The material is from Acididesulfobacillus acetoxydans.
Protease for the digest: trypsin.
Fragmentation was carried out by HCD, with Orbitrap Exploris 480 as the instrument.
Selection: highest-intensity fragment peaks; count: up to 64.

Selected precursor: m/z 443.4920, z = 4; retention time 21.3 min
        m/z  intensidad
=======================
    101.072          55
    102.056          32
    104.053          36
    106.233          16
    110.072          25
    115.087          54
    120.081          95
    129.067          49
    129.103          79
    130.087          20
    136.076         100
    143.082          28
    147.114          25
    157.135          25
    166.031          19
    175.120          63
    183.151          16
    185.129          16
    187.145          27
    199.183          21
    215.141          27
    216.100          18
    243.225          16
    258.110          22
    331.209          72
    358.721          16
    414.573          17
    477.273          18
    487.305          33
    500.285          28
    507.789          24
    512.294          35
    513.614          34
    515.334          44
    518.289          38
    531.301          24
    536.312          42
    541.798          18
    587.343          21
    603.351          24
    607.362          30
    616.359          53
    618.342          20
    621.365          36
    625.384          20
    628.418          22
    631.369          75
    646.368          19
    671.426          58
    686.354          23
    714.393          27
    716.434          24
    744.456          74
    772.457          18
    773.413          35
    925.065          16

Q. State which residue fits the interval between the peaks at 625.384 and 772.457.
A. Gap: 147.073 | Match: phenylalanine (F) | Residue mass: 147.068

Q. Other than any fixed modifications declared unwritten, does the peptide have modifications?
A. No, there is none to report.

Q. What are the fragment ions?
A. y1 +R = 175.120, y4 +SHI = 512.294, y5 +L = 625.384, y6 +F = 772.457, y8++ +NK = 507.789, y9++ +G = 536.312, y11++ +GL = 621.365, y11+++ = 414.573, y13++ +GE = 714.393, b2 +GA = 129.067, b3 +S = 216.100, y5-H2O = 607.362, a2 = 101.072, imm(E) = 102.056, imm(H) = 110.072, imm(F) = 120.081

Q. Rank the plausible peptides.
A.
1. GASQGEGLGNKFLSHIR	confident

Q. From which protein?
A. Ribosome-binding ATPase YchF (ychF, A0A8S0WVQ8), residues 79 to 95.

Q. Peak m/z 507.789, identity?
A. m/z 507.789 represents y8++, namely the last 8 residues (NKFLSHIR), charge 2+.